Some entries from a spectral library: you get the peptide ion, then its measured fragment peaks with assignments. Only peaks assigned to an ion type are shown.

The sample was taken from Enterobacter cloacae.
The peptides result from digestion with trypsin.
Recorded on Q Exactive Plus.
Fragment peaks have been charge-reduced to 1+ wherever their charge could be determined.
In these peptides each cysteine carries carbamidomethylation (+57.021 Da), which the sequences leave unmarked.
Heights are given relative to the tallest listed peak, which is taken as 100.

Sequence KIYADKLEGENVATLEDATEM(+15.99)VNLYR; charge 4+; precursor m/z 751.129
338.182 36 y2
358.161 12 internal-LED
451.267 17 y3
565.310 99 y4
631.331 35 b11²⁺
664.379 65 y5
716.378 39 b13²⁺
811.415 100 y6
814.432 31 b15-H2O²⁺
876.461 63 y7-CH4SO
940.460 78 y7
977.507 29 y8-CH4SO
1031.517 16 b19²⁺
1041.507 30 y8
1094.541 15 y9-H2O
1163.574 12 y10-CH4SO
1244.617 12 b11-NH3
1332.709 30 a12
1343.679 19 b12-NH3
1360.711 47 b12
1514.787 90 b14-H2O
1532.795 55 b14
Estimated confidence: high, 99%

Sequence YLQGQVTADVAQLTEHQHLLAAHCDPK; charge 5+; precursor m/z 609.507
226.155 12 y2-H2O
244.166 100 y2
249.160 29 a2
277.155 12 b2
286.139 7 internal-ADV
288.119 16 internal-TAD
314.145 8 internal-QGQ
359.194 6 y3
405.214 11 b3
413.124 11 internal-HCD
484.163 7 internal-AHCD
519.223 5 y4
573.266 5 b5-NH3
656.283 6 y5
672.338 7 b6-NH3
689.360 18 b6
727.318 6 y6
772.395 7 b7-H2O
773.383 7 b7-NH3
798.358 12 y7
911.443 13 y8
1024.524 10 y9
1161.575 5 y10
1218.609 7 y22-H2O²⁺
1426.705 11 y12
1555.745 7 y13
1656.789 50 y14
1751.863 6 y15-H2O
1769.874 37 y15
1879.921 8 y16-H2O
1880.910 16 y16-NH3
1897.939 13 y16
1950.945 13 y17-H2O
1968.970 49 y17
2183.066 19 y19
2254.106 8 y20
Estimated confidence: high, 99%